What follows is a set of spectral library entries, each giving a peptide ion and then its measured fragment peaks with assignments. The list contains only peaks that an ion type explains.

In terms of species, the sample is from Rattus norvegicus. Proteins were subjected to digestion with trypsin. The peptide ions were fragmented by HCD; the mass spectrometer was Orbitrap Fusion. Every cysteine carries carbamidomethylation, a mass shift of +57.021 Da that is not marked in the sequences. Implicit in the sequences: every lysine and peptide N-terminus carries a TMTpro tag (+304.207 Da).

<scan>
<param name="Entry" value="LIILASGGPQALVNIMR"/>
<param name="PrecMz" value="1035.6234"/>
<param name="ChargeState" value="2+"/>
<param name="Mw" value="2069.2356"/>
<peakList>
<p mass="175.12" ab="125" assignment="y1+"/>
<p mass="226.12" ab="74" assignment="int(PQ)"/>
<p mass="289.13" ab="29" assignment="y2-NH3+"/>
<p mass="305.21" ab="346" assignment="cleaved tag"/>
<p mass="390.30" ab="482" assignment="a1+"/>
<p mass="418.30" ab="999" assignment="b1+"/>
<p mass="503.39" ab="64" assignment="a2+"/>
<p mass="516.26" ab="30" assignment="y4-NH3+"/>
<p mass="531.38" ab="426" assignment="b2+"/>
<p mass="533.29" ab="29" assignment="y4+"/>
<p mass="616.47" ab="49" assignment="a3+"/>
<p mass="644.47" ab="249" assignment="b3+"/>
<p mass="757.55" ab="104" assignment="b4+"/>
<p mass="828.59" ab="54" assignment="b5+"/>
<p mass="1027.11" ab="29" assignment="precursor-NH3++"/>
<p mass="1029.66" ab="30" assignment="b8+"/>
<p mass="1030.66" ab="34" assignment="b8+ isotope"/>
<p mass="1098.61" ab="35" assignment="y10+"/>
<p mass="1155.63" ab="64" assignment="y11+"/>
<p mass="1156.63" ab="78" assignment="y11+ isotope"/>
<p mass="1242.66" ab="153" assignment="y12+"/>
<p mass="1243.66" ab="176" assignment="y12+ isotope"/>
<p mass="1313.70" ab="129" assignment="y13+"/>
<p mass="1426.78" ab="91" assignment="y14+"/>
<p mass="1539.87" ab="42" assignment="y15+"/>
<p mass="1652.95" ab="40" assignment="y16+"/>
</peakList>
</scan>
Match confidence: secure, 99%

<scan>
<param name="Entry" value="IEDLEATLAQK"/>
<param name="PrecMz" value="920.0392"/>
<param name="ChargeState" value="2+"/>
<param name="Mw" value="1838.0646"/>
<peakList>
<p mass="305.21" ab="757" assignment="cleaved tag"/>
<p mass="358.16" ab="63" assignment="int(EDL)"/>
<p mass="390.30" ab="422" assignment="a1+"/>
<p mass="418.30" ab="787" assignment="b1+"/>
<p mass="451.32" ab="999" assignment="y1+"/>
<p mass="547.34" ab="278" assignment="b2+"/>
<p mass="561.37" ab="86" assignment="y2-H2O+"/>
<p mass="562.35" ab="131" assignment="y2-NH3+"/>
<p mass="579.38" ab="425" assignment="y2+"/>
<p mass="650.42" ab="617" assignment="y3+"/>
<p mass="662.37" ab="932" assignment="b3+"/>
<p mass="747.46" ab="51" assignment="a4+"/>
<p mass="763.50" ab="203" assignment="y4+"/>
<p mass="775.45" ab="319" assignment="b4+"/>
<p mass="864.55" ab="205" assignment="y5+"/>
<p mass="876.50" ab="75" assignment="a5+"/>
<p mass="904.49" ab="563" assignment="b5+"/>
<p mass="911.53" ab="75" assignment="precursor-NH3++"/>
<p mass="935.58" ab="162" assignment="y6+"/>
<p mass="936.59" ab="173" assignment="y6+ isotope"/>
<p mass="975.53" ab="261" assignment="b6+"/>
<p mass="976.53" ab="316" assignment="b6+ isotope"/>
<p mass="1058.57" ab="166" assignment="b7-H2O+"/>
<p mass="1064.63" ab="69" assignment="y7+"/>
<p mass="1065.63" ab="91" assignment="y7+ isotope"/>
<p mass="1076.58" ab="249" assignment="b7+"/>
<p mass="1077.58" ab="313" assignment="b7+ isotope"/>
<p mass="1171.65" ab="110" assignment="b8-H2O+"/>
<p mass="1177.71" ab="71" assignment="y8+"/>
<p mass="1189.66" ab="80" assignment="b8+"/>
<p mass="1190.67" ab="90" assignment="b8+ isotope"/>
<p mass="1260.70" ab="119" assignment="b9+"/>
</peakList>
</scan>
Match confidence: secure, 99%